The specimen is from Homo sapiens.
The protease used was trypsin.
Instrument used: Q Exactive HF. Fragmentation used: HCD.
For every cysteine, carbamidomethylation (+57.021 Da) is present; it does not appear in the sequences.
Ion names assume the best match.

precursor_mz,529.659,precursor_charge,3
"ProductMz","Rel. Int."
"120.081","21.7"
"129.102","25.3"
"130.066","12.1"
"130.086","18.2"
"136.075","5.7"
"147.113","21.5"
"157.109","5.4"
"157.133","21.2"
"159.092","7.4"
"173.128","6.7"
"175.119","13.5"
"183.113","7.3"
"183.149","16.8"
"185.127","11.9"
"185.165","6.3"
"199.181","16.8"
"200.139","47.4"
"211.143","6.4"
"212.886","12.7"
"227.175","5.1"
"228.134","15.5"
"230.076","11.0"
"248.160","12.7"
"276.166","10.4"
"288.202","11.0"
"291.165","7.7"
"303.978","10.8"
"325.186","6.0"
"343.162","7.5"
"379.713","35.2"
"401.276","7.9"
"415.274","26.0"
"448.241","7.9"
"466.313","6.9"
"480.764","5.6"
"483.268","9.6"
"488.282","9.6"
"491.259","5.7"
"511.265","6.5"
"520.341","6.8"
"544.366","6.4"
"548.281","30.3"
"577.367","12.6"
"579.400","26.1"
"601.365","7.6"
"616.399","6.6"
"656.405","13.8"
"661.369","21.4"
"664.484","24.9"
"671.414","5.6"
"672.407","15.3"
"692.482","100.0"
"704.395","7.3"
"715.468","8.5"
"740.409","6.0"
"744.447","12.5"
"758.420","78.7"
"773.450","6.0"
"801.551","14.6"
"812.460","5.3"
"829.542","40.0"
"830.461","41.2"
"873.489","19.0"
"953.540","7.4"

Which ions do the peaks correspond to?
[(129.102, "y1-H2O"), (130.086, "y1-NH3"), (147.113, "y1"), (159.092, "imm(W)"), (183.149, "PL-CO internal"), (199.181, "LL-CO internal"), (211.143, "PL internal"), (227.175, "LL internal"), (248.160, "y2"), (325.186, "PLGG internal"), (379.713, "y7²⁺"), (415.274, "b7²⁺"), (448.241, "y8²⁺"), (466.313, "b4"), (491.259, "y4"), (511.265, "PLGGW internal"), (520.341, "b9²⁺"), (548.281, "y5"), (577.367, "b11²⁺"), (579.400, "b5"), (661.369, "y6"), (664.484, "a6"), (692.482, "b6"), (740.409, "y7-H2O"), (758.420, "y7"), (801.551, "a7"), (829.542, "b7")]

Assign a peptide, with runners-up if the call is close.
1. RPVLLLHPLGGWTK (0.99)
Likely interfering peptide: NLGTALAELR (2+, m/z 529.31): y1 175.119, b2 228.134, y2 288.202, y4 488.282, y5 601.365, y6 672.407, y7 773.450